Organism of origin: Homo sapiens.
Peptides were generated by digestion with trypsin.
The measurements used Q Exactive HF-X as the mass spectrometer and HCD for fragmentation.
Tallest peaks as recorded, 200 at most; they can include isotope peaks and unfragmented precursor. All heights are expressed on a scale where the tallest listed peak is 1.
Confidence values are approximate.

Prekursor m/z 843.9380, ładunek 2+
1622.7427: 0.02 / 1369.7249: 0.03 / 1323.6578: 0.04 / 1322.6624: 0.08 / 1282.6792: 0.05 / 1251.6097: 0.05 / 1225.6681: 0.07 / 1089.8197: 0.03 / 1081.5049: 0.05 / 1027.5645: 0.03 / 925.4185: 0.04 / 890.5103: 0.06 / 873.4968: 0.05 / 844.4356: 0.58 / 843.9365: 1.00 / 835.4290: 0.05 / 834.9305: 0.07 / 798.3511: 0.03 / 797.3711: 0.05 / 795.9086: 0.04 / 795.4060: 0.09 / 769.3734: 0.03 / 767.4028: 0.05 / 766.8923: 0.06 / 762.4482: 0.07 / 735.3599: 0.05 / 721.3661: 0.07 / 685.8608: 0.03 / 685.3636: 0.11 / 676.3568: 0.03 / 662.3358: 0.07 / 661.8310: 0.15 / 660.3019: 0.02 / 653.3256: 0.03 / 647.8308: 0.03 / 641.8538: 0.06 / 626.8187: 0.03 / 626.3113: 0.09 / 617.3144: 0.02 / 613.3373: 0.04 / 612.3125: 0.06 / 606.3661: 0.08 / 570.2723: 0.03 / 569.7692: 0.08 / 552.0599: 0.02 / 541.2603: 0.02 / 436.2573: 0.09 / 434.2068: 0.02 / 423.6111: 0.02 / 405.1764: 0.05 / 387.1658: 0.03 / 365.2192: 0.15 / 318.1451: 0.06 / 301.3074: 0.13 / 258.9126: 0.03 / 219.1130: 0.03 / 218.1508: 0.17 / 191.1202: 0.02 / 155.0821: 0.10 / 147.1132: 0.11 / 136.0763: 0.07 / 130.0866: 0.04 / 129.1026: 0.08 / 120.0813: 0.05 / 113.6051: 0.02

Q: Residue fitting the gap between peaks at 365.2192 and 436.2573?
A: Delta = 71.0381; match: alanine (A) (residue mass 71.0371).

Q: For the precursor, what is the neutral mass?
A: By the relation M = (m/z − 1.00728) × 2, M is 1685.861 Da.

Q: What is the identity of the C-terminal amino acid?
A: Lysine (K).

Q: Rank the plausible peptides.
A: {"PGYSGPTHQGVGLAFAK": 0.99}

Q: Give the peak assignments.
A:
  120.08 imm(F)
  129.10 y1-H2O+
  130.09 y1-NH3+
  136.08 imm(Y)
  147.11 y1+
  155.08 b2+
  191.12 internal-AF-CO
  218.15 y2+
  219.11 internal-AF
  318.15 b3+
  365.22 y3+
  387.17 b4-H2O+
  405.18 b4+
  436.26 y4+
  541.26 b11++
  569.77 b12++
  570.27 b12++ 13C
  606.37 y6+
  613.34 y12++
  617.31 b13-H2O++
  626.31 b13++
  626.82 b13++ 13C
  641.85 y13++
  653.33 b14-NH3++
  660.30 b7+
  661.83 b14++
  662.34 b14++ 13C
  676.36 y14-H2O++
  685.36 y14++
  685.86 y14++ 13C
  735.36 b15++
  762.45 y8+
  766.89 y15++
  795.41 y16++
  795.91 y16++ 13C
  797.37 b8+
  834.93 p-H2O++
  835.43 p-H2O++ 13C
  843.94 p++
  844.44 p++ 13C
  873.50 y9-NH3+
  890.51 y9+
  925.42 b9+
  1027.56 y10+
  1081.50 b11+
  1225.67 y12+
  1251.61 b13+
  1282.68 y13+
  1322.66 b14+
  1323.66 b14+ 13C
  1369.72 y14+

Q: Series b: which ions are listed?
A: b2, b3, b4, b7, b8, b9, b11, b12, b13, b14 and b15.